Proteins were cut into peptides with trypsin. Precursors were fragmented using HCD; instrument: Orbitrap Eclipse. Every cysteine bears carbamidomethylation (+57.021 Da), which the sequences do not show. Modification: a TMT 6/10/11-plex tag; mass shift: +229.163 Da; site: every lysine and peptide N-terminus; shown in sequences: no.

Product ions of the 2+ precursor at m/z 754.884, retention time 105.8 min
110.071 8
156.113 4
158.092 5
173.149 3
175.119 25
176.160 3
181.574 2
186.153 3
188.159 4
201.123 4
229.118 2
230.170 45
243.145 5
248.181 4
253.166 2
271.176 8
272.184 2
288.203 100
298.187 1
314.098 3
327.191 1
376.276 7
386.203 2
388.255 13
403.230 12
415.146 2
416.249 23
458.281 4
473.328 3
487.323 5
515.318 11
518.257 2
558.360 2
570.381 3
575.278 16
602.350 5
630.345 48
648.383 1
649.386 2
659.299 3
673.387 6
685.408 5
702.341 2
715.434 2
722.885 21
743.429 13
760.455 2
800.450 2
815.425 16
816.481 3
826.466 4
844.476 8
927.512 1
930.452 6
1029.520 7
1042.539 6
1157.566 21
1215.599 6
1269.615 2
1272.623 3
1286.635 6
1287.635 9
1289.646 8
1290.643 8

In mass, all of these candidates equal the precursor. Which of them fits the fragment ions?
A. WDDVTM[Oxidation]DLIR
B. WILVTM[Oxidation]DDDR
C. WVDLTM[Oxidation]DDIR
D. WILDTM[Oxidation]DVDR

It's C: WVDLTM[Oxidation]DDIR. Matches among the b and y ions: 3 for A, 2 for B, 9 for C and 2 for D.

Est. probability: 99%
Peaks accounted for: y2 288.203 | b3 630.345 | intact tag 230.170 | y1 175.119 | b1 416.249 | b8-64 1157.566 | parent-64(2+) 722.885 | y7-64 815.425 | b4 743.429 | a1 388.255 | y3 403.230 | b2 515.318 | b5 844.476 | y2-17 271.176 | y9-64 1029.520 | b7-64 1042.539 | y8-64 930.452 | a3 602.350 | a2 487.323 | y1-17 158.092 | internal DL-28 201.123 | b5-18 826.466 | a5 816.481 | y4 518.257 | y6-64 702.341 | a4 715.434 | y3-17 386.203 | internal DL 229.118 | b6-64 927.512